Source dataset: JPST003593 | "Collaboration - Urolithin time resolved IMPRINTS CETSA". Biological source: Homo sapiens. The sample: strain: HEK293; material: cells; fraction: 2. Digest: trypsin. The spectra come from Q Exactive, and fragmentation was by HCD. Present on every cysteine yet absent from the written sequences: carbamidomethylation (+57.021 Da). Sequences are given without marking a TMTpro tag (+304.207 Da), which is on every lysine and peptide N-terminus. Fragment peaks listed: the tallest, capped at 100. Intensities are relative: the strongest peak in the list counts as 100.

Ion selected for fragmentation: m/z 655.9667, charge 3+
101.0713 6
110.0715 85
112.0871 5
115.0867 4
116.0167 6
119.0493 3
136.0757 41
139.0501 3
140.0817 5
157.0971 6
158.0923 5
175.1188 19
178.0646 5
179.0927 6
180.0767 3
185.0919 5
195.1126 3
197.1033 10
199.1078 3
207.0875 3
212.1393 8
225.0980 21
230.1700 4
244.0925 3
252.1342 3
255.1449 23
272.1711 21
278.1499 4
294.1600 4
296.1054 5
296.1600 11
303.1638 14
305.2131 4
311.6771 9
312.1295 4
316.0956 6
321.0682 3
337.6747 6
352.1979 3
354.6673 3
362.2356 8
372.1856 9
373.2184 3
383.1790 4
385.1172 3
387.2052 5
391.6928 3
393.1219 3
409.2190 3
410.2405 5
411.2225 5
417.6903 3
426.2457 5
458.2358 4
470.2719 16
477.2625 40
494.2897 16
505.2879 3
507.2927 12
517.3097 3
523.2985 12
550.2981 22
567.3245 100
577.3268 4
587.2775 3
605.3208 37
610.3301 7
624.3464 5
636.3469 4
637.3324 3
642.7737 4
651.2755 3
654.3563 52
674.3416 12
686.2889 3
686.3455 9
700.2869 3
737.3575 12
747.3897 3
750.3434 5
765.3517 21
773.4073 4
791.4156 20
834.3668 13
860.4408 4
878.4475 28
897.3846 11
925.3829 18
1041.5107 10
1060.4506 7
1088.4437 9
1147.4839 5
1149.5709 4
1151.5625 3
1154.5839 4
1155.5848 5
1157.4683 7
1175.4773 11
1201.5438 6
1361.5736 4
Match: GDQCCYSHSPPTPR
Est. probability: 99%
Modified residues: only the fixed ones
Intensity explained: 74%
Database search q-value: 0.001
Protein: tRNA (guanine(26)-N(2))-dimethyltransferase (TRMT1, Q9NXH9)
Organism: Homo sapiens
Peaks accounted for: y5 (567.3245) | imm(H) (110.0715) | y6 (654.3563) | imm(Y) (136.0757) | b2 (477.2625) | b3 (605.3208) | y8 (878.4475) | y2-NH3 (255.1449) | y5-NH3 (550.2981) | b4 (765.3517) | y2 (272.1711) | internal SH (225.0980) | y7 (791.4156) | y1 (175.1188) | b5 (925.3829) | y4 (470.2719) | a4 (737.3575) | b7 (1175.4773) | a5 (897.3846) | internal PPT (296.1600) | y9 (1041.5107) | internal SH-CO (197.1033) | b6 (1088.4437) | b1 (362.2356) | b7-H2O (1157.4683) | a6 (1060.4506) | y10 (1201.5438) | imm(Q) (101.0713) | internal SP-CO (157.0971) | y7-H2O^2+ (387.2052) | a7 (1147.4839) | y1-NH3 (158.0923) | imm(R-NH3) (112.0871) | internal SP (185.0919) | a3 (577.3268) | cleaved tag (305.2131) | y11 (1361.5736) | y7-H2O (773.4073) | internal SHS (312.1295) | internal PPT-H2O (278.1499) | y8-H2O (860.4408) | y6-H2O (636.3469) | internal PP (195.1126) | y3 (373.2184) | internal SH-H2O (207.0875) | internal PT (199.1078) | y6-NH3 (637.3324) | internal DQ (244.0925) | b9^2+ (700.2869) | internal CC (321.0682)